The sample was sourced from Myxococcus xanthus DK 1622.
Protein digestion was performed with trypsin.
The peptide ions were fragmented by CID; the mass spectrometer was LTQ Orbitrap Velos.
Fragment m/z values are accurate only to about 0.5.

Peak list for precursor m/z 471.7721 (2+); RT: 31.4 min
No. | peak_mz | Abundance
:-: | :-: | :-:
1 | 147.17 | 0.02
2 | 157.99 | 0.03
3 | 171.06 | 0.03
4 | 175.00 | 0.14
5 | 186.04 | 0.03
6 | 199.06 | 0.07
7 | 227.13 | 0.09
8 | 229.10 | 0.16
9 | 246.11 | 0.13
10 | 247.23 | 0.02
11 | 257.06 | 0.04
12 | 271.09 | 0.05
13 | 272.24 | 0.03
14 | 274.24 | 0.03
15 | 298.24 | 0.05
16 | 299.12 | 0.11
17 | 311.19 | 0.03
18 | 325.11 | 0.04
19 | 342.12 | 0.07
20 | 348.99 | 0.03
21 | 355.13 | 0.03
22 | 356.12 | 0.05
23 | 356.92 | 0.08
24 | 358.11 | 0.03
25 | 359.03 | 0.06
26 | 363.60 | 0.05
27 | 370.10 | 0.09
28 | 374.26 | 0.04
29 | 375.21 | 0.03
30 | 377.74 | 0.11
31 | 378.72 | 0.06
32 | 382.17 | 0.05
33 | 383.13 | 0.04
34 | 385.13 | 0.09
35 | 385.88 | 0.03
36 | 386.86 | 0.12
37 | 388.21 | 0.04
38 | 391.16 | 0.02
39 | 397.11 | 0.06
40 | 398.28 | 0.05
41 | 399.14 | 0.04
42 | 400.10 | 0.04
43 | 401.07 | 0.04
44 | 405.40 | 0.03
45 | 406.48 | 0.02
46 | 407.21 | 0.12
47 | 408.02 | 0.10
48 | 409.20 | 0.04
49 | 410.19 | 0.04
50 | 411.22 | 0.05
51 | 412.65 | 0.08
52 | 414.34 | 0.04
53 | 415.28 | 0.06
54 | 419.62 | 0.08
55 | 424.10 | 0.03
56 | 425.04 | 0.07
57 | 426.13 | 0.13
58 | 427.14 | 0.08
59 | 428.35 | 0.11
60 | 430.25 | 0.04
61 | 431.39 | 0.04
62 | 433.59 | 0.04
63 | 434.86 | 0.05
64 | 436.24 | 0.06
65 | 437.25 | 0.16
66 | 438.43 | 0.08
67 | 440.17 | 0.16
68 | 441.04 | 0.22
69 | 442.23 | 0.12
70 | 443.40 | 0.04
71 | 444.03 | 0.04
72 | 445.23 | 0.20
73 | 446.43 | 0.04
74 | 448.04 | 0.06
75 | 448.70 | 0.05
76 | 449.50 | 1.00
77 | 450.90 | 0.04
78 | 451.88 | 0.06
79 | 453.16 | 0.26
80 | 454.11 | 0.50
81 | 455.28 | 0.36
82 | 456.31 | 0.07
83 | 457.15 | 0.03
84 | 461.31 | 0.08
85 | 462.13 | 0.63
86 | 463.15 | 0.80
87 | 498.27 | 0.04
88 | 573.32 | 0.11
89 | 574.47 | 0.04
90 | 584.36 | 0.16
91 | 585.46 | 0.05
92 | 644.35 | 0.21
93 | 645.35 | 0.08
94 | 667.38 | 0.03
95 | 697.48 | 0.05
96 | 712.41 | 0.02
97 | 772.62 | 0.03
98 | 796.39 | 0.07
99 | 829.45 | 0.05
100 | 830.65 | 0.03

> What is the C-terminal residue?
Lysine (K)

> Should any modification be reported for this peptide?
No reportable modification.

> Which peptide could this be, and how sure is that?
LGQAQAQVK
Conf.: very strong, 99%
Runners-up: none

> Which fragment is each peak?
b2+	171.06
y2-NH3+	229.10
y2+	246.11
a3+	271.09
b3+	299.12
b4+	370.10
y3+	374.26
y7++	386.86
y4+	445.23
parent-H2O++	463.15
b5+	498.27
y5+	573.32
y5+ M+1	574.47
y6+	644.35
y6+ M+1	645.35
b8+	796.39
y8+	829.45

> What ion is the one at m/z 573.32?
It is y5+ at m/z 573.32: the last 5 residues (QAQVK), charge 1+.